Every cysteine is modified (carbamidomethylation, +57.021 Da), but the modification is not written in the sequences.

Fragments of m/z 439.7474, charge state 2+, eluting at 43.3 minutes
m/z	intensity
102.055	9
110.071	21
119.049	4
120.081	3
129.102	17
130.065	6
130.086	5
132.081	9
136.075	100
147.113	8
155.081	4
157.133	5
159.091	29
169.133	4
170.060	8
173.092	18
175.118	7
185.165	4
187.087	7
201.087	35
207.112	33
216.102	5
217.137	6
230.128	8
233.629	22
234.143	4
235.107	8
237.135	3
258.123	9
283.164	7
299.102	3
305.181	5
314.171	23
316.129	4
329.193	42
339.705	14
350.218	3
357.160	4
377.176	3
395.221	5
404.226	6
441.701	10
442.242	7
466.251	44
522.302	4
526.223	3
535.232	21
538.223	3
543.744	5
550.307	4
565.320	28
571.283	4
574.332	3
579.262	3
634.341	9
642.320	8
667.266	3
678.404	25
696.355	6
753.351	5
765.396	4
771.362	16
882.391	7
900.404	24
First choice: AELVHPGR (confidence 0.99)
Elemental formula: C38H63N13O11 | Error: +3.7 ppm | Cleavages seen: 6 of 7 | Order taken from the database: P6-G7
Marked peaks: E immonium (102.06) | H immonium (110.07) | a2 (173.09) | y1 (175.12) | b2 (201.09) | y4 2+ (233.63) | y5 2+ (283.16) | b3 (314.17) | y3 (329.19) | y6 2+ (339.71) | internal-LVH (350.22) | y7-H2O 2+ (395.22) | y7 2+ (404.23) | y4 (466.25) | y5 (565.32) | y6 (678.40)

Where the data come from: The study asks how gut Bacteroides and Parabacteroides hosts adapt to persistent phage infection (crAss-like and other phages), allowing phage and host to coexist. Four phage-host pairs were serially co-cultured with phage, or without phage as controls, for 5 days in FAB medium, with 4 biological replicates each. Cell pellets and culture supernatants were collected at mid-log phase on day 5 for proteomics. Protease: trypsin. Measured on Orbitrap Exploris 480 (HCD).